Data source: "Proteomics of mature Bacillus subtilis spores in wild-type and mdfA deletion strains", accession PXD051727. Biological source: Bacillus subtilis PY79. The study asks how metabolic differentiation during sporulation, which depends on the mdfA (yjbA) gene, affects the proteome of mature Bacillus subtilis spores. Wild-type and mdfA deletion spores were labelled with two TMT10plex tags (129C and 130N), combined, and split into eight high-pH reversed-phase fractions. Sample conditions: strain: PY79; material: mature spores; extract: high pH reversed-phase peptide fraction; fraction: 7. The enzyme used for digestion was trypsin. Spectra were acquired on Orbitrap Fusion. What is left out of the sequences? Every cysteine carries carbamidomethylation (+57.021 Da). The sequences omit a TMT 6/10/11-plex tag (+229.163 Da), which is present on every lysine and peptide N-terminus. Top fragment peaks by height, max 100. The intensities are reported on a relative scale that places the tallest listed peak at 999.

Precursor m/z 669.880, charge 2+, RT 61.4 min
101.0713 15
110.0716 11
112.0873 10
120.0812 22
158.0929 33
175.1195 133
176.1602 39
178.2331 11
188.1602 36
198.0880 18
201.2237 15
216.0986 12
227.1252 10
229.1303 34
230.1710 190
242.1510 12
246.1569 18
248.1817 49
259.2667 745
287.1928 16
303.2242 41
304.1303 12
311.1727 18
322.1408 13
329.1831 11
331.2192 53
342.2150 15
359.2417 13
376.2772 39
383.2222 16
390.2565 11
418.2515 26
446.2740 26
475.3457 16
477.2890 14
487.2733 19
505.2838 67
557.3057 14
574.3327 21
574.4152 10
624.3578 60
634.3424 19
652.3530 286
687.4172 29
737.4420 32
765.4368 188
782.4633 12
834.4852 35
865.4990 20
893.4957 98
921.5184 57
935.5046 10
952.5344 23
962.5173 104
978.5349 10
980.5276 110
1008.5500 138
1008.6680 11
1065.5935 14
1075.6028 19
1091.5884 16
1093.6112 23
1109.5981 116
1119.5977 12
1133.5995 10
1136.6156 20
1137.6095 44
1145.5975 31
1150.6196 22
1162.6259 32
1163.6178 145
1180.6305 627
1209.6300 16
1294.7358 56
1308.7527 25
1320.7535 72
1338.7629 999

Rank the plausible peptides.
{"TSSFIQSLAR": "99%"}

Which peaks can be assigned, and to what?
m/z 175.12: y(1) +R
m/z 246.16: y(2) +A
m/z 359.24: y(3) +L
m/z 446.27: y(4) +S
m/z 574.33: y(5) +Q
m/z 687.42: y(6) +I
m/z 834.49: y(7) +F
m/z 921.52: y(8) +S
m/z 1008.55: y(9) +S
m/z 331.22: b(1) +T
m/z 418.25: b(2) +S
m/z 505.28: b(3) +S
m/z 652.35: b(4) +F
m/z 765.44: b(5) +I
m/z 893.50: b(6) +Q
m/z 980.53: b(7) +S
m/z 1093.61: b(8) +L
m/z 158.09: y(1)-17
m/z 229.13: y(2)-17
m/z 342.22: y(3)-17
m/z 557.31: y(5)-17
m/z 487.27: b(3)-18
m/z 634.34: b(4)-18
m/z 962.52: b(7)-18
m/z 1075.60: b(8)-18
m/z 303.22: a(1)
m/z 390.26: a(2)
m/z 477.29: a(3)
m/z 624.36: a(4)
m/z 737.44: a(5)
m/z 865.50: a(6)
m/z 952.53: a(7)
m/z 1338.76: p
m/z 304.13: SSF-18 internal
m/z 311.17: IQS-18 internal
m/z 322.14: SSF internal
m/z 329.18: IQS internal
m/z 101.07: imm. Q
m/z 112.09: imm. R-17
m/z 120.08: imm. F
m/z 230.17: tag ion